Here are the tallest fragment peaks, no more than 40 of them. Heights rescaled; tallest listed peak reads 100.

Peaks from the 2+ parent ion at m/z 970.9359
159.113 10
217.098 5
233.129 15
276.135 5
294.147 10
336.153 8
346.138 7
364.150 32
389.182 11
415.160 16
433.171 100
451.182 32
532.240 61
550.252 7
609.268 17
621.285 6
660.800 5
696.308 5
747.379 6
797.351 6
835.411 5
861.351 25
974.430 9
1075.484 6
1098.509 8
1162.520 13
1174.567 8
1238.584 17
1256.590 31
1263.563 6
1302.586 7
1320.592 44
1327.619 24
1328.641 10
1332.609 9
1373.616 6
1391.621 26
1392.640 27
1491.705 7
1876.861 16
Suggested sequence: [+27.9949]-STFSVAGTSTLHDWEM[+15.9949]K (85%)
Mods: formylation on the N-terminus and oxidation on M16
Monoisotopic mass: 1939.8622 Da
Precursor mass error: -2.5 ppm
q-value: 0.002
From protein: YceI-like domain-containing protein (SAMN05444388_101123, A0A1M5FVS6)
Residues: 34-50
Taxon: Flavobacterium johnsoniae
Precursor neutral mass: 1939.857 Da
Order taken from the database: S1-F3, H12-D13, W14-E15, M16-K17
Labelled peaks:
* 276.135 = y2-H2O
* 294.147 = y2
* 336.153 = a3
* 346.138 = b3-H2O
* 364.150 = b3
* 433.171 = b4-H2O
* 451.182 = b4
* 532.240 = b5-H2O
* 550.252 = b5
* 609.268 = y4
* 621.285 = b6
* 660.800 = y11 2+
* 696.308 = y12 2+
* 797.351 = y6-CH4SO
* 861.351 = y6
* 974.430 = y7
* 1075.484 = y8
* 1162.520 = y9
* 1256.590 = y11-CH4SO
* 1263.563 = y10
* 1302.586 = y11-H2O
* 1320.592 = y11
* 1327.619 = y12-CH4SO
* 1332.609 = b13
* 1373.616 = y12-H2O
* 1391.621 = y12

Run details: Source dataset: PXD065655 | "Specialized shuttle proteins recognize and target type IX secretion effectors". The sample is from Flavobacterium johnsoniae. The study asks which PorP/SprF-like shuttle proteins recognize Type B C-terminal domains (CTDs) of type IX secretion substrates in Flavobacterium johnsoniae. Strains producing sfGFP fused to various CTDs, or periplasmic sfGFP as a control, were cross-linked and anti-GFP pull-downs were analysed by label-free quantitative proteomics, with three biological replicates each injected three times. Conditions of this sample: strain: CJ1827 (streptomycin-resistant derivative of ATCC 17061); material: cell lysate; medium: Casitone Yeast Extract (CYE); extract: anti-GFP co-immunoprecipitation after DSSO cross-linking. Proteolysis: trypsin. The measurements were made on Q Exactive Plus. The software merged each recognised isotope cluster into one peak at charge 1.